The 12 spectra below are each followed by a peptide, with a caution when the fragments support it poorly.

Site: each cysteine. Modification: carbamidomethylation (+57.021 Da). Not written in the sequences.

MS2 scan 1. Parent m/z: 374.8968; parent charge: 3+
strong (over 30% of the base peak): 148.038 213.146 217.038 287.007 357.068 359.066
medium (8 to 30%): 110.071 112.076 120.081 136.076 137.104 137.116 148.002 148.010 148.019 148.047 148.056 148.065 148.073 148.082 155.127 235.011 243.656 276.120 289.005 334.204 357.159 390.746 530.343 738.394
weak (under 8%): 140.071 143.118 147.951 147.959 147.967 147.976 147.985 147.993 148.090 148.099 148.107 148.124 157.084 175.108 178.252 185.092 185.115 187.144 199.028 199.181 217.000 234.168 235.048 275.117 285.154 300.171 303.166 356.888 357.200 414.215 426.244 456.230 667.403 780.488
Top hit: QTLLHYLVK[Label:13C(6)15N(2)] [55%]
Neutral mass: 1121.669 Da
Fragment matches: Imm-H (110.071), Imm-Y (136.076), y1-H2O (137.116), y1 (155.127), y5++ (334.204), y6++ (390.746), b7-H2O++ (426.244), y4 (530.343), y5 (667.403), b6-H2O (738.394), y6 (780.488)

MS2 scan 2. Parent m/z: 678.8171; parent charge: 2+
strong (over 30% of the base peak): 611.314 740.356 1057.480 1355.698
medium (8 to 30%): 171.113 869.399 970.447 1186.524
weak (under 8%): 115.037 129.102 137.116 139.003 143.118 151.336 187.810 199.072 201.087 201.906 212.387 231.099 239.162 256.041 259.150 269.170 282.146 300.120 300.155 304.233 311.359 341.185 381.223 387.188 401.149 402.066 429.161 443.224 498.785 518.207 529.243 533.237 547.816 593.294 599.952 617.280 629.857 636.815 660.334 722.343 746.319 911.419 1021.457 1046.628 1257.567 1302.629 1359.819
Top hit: VAESTEEPAGSNR[Label:13C(6)15N(4)] [99%]
Molecular formula: C47[13C]6H87N13[15N]4O24
Error: +0.3 ppm
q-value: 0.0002
From protein: Homocysteine-responsive endoplasmic reticulum-resident ubiquitin-like domain member 1 protein (HERPUD1, Q15011)
Neutral mass: 1355.620 Da
Fragment matches: a2 (143.118), b2 (171.113), internal AE (201.087), internal TE (231.099), b3-H2O (282.146), b3 (300.155), b4 (387.188), y4 (443.224), y10++ (529.243), y6 (611.314), b6 (617.280), y7-H2O (722.343), y7 (740.356), b7 (746.319), y8 (869.399), y9 (970.447), y10 (1057.480), y11 (1186.524), y12 (1257.567)

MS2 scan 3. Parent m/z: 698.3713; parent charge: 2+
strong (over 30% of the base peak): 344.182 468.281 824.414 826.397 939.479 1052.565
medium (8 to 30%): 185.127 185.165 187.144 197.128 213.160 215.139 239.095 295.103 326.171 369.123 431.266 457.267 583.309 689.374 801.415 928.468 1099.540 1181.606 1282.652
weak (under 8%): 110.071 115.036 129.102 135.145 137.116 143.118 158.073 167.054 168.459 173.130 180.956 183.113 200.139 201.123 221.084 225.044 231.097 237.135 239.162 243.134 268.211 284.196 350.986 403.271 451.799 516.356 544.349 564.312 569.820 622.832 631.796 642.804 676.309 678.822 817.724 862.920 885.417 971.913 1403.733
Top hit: LTELLENDPSVR[Label:13C(6)15N(4)] [99%]
Molecular formula: C53[13C]6H100N12[15N]4O22
Error: -0.0 ppm
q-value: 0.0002
From protein: Proton-coupled zinc antiporter SLC30A9, mitochondrial (SLC30A9, Q6PML9)
Neutral mass: 1394.728 Da
Fragment matches: y1 (185.127), a2 (187.144), b2-H2O (197.128), b2 (215.139), internal TE (231.097), internal EL (243.134), y2 (284.196), b3-H2O (326.171), b3 (344.182), b4 (457.267), y4 (468.281), y5 (583.309), parent-H2O++ (689.374), y7 (826.397), b8 (928.468), y8 (939.479), y9 (1052.565), y10 (1181.606), y11 (1282.652)

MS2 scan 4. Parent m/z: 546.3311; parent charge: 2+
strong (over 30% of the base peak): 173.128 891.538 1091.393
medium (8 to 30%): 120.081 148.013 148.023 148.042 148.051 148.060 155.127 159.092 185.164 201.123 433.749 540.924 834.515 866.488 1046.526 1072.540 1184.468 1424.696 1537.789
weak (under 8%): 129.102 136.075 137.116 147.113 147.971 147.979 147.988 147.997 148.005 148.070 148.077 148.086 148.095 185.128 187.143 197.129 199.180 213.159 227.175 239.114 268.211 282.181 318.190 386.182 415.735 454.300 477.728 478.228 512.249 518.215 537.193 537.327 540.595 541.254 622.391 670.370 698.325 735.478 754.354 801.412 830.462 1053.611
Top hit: SLGPENLLLK[Label:13C(6)15N(2)] [55%]
Neutral mass: 1090.648 Da
Fragment matches: y1-H2O (137.116), y1 (155.127), a2 (173.128), b2 (201.123), y2 (268.211), internal NLLL (454.300), parent-H2O++ (537.327), y7 (834.515), y8 (891.538)

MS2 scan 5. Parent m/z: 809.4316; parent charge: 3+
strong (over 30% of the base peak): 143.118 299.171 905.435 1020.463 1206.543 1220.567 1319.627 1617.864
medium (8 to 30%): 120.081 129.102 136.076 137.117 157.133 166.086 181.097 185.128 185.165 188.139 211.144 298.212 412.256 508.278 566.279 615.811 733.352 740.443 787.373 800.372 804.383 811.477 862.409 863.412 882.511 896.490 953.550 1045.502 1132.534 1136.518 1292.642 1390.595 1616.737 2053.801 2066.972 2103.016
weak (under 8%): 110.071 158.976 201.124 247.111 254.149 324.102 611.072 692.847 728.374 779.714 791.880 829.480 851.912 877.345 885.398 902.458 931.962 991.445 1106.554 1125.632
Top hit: K[Label:13C(6)15N(2)]VEHEISEGNVATAAAAALASAATK[Label:13C(6)15N(2)] [90%]
Molecular formula: C90[13C]12H172N26[15N]4O37
Error: -2.2 ppm
From protein: SWI/SNF complex subunit SMARCC1 (SMARCC1, Q92922)
Neutral mass: 2425.273 Da
Fragment matches: Imm-H (110.071), y1-H2O (137.117), b10++ (566.279), b11++ (615.811), b13-H2O++ (692.847), b14-H2O++ (728.374), y8 (740.443), y9 (811.477), y10 (882.511), y11 (953.550), y13 (1125.632)

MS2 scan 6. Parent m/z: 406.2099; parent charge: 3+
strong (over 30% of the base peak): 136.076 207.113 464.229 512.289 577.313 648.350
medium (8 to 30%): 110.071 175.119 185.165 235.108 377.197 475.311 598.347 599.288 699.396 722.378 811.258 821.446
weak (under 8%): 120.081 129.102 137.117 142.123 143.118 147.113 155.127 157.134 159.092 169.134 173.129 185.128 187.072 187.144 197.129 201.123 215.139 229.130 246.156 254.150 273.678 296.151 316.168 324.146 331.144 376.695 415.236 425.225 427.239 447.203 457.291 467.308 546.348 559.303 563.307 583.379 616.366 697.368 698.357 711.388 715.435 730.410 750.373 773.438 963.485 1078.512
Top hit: unassigned
Neutral mass: 1215.608 Da

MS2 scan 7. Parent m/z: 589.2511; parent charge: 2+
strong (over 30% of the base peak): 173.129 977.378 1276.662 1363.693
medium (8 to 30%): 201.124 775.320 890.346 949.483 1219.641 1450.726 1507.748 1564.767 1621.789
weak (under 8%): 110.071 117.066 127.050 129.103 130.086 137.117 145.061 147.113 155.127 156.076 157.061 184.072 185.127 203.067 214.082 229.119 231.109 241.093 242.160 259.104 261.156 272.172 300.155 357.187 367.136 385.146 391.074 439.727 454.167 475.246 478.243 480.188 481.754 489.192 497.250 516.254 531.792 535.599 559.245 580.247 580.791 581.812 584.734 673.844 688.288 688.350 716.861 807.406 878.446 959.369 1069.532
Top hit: SLSDSESDDSK[Label:13C(6)15N(2)] [99%]
Molecular formula: C38[13C]6H72N10[15N]2O25
Error: +0.2 ppm
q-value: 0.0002
From protein: Chromobox protein homolog 3 (CBX3, Q13185)
Neutral mass: 1176.488 Da
Fragment matches: y1-H2O (137.117), y1 (155.127), a2 (173.129), b2 (201.124), internal SD (203.067), y2 (242.160), y3 (357.187), y9-H2O++ (480.188), y9++ (489.192), y5 (559.245), parent-H2O++ (580.247), y6 (688.288), y7 (775.320), y8 (890.346), y9-H2O (959.369), y9 (977.378)

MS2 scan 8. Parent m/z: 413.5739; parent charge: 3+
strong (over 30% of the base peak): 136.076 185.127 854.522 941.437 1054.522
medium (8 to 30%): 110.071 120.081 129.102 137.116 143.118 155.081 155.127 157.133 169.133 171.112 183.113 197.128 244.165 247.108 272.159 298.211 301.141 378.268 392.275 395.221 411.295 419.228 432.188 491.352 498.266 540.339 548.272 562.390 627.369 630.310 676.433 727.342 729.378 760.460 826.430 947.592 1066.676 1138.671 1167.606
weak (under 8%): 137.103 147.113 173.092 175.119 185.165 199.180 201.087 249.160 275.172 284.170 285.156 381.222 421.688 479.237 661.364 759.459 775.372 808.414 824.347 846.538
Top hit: QYTGINAISK[Label:13C(6)15N(2)]K[Label:13C(6)15N(2)] [90%]
Molecular formula: C42[13C]12H91N11[15N]4O17
Error: -0.2 ppm
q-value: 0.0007
From protein: Actin-related protein 3 (ACTR3, P61158)
Neutral mass: 1237.700 Da
Fragment matches: Imm-Y (136.076), y1-H2O (137.116), y1 (155.127), y3 (378.268), b4-H2O (432.188), y4 (491.352), y5 (562.390), y6 (676.433), y8 (846.538), y9 (947.592)

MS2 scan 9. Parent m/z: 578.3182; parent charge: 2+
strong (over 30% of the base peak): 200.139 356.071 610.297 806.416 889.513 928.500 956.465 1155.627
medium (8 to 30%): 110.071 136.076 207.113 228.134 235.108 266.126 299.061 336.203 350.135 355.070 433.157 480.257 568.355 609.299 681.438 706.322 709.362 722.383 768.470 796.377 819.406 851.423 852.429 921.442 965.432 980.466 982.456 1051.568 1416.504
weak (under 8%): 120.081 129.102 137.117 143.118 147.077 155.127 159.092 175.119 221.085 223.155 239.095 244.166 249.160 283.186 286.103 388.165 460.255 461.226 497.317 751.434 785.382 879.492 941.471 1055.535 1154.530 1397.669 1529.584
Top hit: NICSLATIQK[Label:13C(6)15N(2)] [99%]
Molecular formula: C42[13C]6H86N12[15N]2O16S
Error: +0.8 ppm
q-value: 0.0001
From protein: WD repeat domain phosphoinositide-interacting protein 2 (WIPI2, Q9Y4P8)
Neutral mass: 1154.622 Da
Fragment matches: y1-H2O (137.117), y1 (155.127), a2 (200.139), b2 (228.134), y2 (283.186), b3 (388.165), y4 (497.317), y5 (568.355), y6 (681.438), y7 (768.470), y8 (928.500), parent (1155.627)

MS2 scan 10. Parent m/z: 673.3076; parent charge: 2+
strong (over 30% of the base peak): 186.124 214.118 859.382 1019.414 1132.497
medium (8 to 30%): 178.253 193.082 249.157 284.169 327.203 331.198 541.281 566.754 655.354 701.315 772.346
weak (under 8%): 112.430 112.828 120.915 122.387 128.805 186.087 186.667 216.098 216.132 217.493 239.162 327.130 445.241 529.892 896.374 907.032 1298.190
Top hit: NVLCSACSGQGGK[Label:13C(6)15N(2)] [99%]
Molecular formula: C45[13C]6H88N16[15N]2O20S2
Error: +0.1 ppm
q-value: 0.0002
From protein: DnaJ homolog subfamily A member 2 (DNAJA2, O60884)
Neutral mass: 1344.601 Da
Fragment matches: internal GQ (186.087), a2 (186.124), b2 (214.118), b3 (327.203), y6 (541.281), y11++ (566.754), y7 (701.315), y8 (772.346), y9 (859.382), y10 (1019.414), y11 (1132.497)

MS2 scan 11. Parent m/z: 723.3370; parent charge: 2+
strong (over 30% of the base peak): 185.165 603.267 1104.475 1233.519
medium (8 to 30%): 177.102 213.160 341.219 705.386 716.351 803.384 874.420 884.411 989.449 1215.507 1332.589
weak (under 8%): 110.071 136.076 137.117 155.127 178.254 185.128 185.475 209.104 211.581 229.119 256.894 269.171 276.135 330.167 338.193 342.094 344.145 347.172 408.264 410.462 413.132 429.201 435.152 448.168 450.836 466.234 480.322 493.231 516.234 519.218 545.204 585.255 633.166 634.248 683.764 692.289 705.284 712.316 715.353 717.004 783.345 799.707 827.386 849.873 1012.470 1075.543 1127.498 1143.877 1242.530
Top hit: IVEDDASISSCNK[Label:13C(6)15N(2)] [99%]
Molecular formula: C51[13C]6H96N14[15N]2O25S
Error: -0.1 ppm
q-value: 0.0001
From protein: Wings apart-like protein homolog (WAPL, Q7Z5K2)
Neutral mass: 1444.659 Da
Fragment matches: y1-H2O (137.117), y1 (155.127), a2 (185.165), b2 (213.160), internal VE (229.119), y2 (269.171), internal VED (344.145), y3 (429.201), y4 (516.234), y5-H2O (585.255), y5 (603.267), b7-H2O (712.316), y6 (716.351), y7 (803.384), y8 (874.420), y9 (989.449), y10 (1104.475), y11-H2O (1215.507), y11 (1233.519), y12 (1332.589)

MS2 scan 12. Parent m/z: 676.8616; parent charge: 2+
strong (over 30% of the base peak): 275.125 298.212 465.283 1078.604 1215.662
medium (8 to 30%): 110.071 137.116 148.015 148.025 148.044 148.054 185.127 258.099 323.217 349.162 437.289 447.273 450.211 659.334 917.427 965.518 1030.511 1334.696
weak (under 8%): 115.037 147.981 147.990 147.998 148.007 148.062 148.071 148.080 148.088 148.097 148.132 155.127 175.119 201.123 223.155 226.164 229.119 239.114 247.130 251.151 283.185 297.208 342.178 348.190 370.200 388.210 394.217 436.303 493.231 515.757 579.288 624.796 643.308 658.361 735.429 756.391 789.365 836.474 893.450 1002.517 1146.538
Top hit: HHIETGGGQLPAK[Label:13C(6)15N(2)] [99%]
Molecular formula: C52[13C]6H93N17[15N]2O18
Error: -0.1 ppm
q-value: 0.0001
From protein: Stalled ribosome sensor GCN1 (GCN1, Q92616)
Neutral mass: 1351.709 Da
Fragment matches: Imm-H (110.071), y1-H2O (137.116), y1 (155.127), internal HI-CO (223.155), y2 (226.164), a2 (247.130), internal HI (251.151), b2 (275.125), y3 (323.217), b3-H2O (370.200), b3 (388.210), y4 (436.303), b9-H2O++ (450.211), b10++ (515.757), y8 (735.429), b8 (789.365), y9 (836.474), b9 (917.427), y10 (965.518), a10 (1002.517), b10 (1030.511), y11 (1078.604), y12 (1215.662)

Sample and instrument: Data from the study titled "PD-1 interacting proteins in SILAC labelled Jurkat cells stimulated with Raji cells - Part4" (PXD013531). Organism(s): Homo sapiens. Digest: trypsin. MS/MS acquired on Orbitrap Fusion Lumos. Fragments with a clear isotope pattern were recalculated as singly charged ions.